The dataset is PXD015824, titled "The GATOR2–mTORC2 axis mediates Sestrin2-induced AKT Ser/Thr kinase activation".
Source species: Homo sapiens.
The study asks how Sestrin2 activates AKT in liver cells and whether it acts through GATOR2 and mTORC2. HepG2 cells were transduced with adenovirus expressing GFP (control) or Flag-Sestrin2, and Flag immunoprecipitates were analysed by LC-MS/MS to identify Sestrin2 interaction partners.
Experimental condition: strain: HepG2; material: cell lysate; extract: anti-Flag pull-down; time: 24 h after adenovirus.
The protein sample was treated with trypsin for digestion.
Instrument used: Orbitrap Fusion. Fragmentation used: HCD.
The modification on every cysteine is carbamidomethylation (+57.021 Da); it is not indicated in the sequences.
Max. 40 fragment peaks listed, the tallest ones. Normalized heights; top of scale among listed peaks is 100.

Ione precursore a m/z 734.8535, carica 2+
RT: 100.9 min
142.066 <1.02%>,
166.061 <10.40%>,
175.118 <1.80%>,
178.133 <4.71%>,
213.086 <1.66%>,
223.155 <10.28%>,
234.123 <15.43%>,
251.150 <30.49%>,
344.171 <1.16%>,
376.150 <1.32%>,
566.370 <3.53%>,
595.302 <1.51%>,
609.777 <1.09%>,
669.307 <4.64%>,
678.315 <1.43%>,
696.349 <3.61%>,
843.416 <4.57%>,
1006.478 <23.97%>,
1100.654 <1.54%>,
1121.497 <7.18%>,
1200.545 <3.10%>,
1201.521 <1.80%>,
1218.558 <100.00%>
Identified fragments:
y1 175.118
y4 595.302
y5 696.349
y6 843.416
y7 1006.478
y8 1121.497
y9 1218.558
y9²⁺ 609.777
y10²⁺ 678.315
b2 251.150
y2-NH3 344.171
y9-H2O 1200.545
y9-NH3 1201.521
y10-H2O²⁺ 669.307
a2 223.155
int. PD 213.086
int. PDY 376.150
Ranked matches:
- LHPDYFTSFWR [99%]
Modifications: none
Chemical formula: C72H93N17O17
Error: -0.7 ppm
Bonds covered: 8 of 10
Species: Homo sapiens